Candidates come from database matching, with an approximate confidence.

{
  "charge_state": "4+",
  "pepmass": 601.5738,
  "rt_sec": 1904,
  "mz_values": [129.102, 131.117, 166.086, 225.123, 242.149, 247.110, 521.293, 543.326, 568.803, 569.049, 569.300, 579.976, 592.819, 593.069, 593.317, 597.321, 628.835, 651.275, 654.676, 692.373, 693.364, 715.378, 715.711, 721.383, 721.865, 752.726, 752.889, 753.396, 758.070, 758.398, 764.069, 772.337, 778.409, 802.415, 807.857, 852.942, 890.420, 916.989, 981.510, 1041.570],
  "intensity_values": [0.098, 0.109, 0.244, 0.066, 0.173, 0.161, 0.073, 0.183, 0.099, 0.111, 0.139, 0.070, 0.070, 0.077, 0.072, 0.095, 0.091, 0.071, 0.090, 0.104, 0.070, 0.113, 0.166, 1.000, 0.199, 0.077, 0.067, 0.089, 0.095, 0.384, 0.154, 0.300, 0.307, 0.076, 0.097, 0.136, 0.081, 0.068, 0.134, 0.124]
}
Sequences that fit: {"IQSLEKTVEQKTKENEELTR": 0.90}
Mods: none; Monoisotopic mass: 2402.2653 Da; Mass error: +0.3 ppm; Intensity explained: 39%; Backbone bonds with an ion: 9 of 19; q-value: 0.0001; Protein's organism: Homo sapiens; Precursor neutral mass: 2402.266 Da; Order taken from the database: E9-K13, E14-R20
Assignments:
225.123	b2-NH3
242.149	b2
597.321	precursor-NH3⁴⁺
654.676	y16³⁺
692.373	y17³⁺
721.383	y18³⁺
752.889	y12²⁺
753.396	y12²⁺+i
764.069	y19³⁺
802.415	y13²⁺
852.942	y14²⁺
890.420	y7
916.989	y15²⁺
981.510	y16²⁺

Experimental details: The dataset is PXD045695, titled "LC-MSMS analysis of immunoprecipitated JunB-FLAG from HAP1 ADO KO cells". Sample: Homo sapiens. Recorded for this sample: strain: HAP1; material: cells; genotype: ADO knockout, transfected with JUNB-FLAG plasmid; health: chronic myelogenous leukemia derived cell line; treatment: non-targeting control siRNA; dose: 25 nM siRNA; medium: IMDM; extract: JUNB-FLAG immunoprecipitation (Flag-Trap), Arg-C digest. Spectra from Orbitrap Eclipse, fragmentation method HCD.